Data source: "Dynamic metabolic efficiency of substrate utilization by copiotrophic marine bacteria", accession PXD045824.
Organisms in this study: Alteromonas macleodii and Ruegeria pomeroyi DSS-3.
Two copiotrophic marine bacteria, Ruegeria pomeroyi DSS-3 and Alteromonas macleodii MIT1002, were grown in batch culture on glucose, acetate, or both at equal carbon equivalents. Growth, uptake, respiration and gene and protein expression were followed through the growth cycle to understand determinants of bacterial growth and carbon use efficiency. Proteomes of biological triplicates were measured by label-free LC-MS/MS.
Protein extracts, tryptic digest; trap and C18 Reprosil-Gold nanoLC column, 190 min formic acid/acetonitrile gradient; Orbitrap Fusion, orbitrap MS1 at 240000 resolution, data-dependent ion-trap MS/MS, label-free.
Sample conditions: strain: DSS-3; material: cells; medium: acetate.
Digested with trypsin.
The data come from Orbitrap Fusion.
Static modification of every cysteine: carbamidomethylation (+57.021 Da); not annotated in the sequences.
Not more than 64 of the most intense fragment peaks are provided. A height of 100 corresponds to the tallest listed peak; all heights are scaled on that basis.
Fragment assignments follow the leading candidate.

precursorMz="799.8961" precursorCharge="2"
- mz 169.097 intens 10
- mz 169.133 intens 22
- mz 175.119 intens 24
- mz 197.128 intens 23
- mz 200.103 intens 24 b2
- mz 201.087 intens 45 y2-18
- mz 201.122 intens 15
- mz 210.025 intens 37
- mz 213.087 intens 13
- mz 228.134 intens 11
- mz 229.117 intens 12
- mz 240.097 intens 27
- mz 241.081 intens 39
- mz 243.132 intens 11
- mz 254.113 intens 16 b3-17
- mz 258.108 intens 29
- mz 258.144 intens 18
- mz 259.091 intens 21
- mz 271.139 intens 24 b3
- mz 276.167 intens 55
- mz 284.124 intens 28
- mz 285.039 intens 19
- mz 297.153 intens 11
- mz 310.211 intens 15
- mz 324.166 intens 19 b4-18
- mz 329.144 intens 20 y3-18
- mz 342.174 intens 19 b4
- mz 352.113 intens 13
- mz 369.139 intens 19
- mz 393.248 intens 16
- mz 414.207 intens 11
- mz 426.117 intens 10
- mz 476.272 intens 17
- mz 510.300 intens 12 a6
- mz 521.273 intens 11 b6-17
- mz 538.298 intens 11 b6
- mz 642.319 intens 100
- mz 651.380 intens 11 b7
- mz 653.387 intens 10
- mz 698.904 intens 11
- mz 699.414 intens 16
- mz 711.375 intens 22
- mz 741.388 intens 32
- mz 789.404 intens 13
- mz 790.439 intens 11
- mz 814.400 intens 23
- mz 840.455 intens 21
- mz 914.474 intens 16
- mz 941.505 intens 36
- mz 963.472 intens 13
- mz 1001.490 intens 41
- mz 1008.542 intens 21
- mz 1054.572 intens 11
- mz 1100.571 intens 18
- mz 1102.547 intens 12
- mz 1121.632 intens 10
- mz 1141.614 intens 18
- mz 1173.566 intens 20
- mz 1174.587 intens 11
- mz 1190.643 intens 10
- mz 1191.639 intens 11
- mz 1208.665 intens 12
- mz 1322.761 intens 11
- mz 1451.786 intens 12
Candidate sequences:
1. QAAAPVLTLEEEQEA - strong
Precursor mass error: -3.7 ppm
Matched intensity: 17%
Bond coverage: 5 of 14
Observed mass: 1597.778 Da
Residues whose order the peaks leave open: Q1-A2, P5-V6, T8-A15
Probably mixed in: LDVQSLTVVPPGDTR/2 at m/z 798.93, with y1 = 175.12, b2 = 229.12, y2 = 276.17, y6 = 642.32, y7 = 741.39, y8 = 840.46, y9 = 941.51, y11 = 1141.61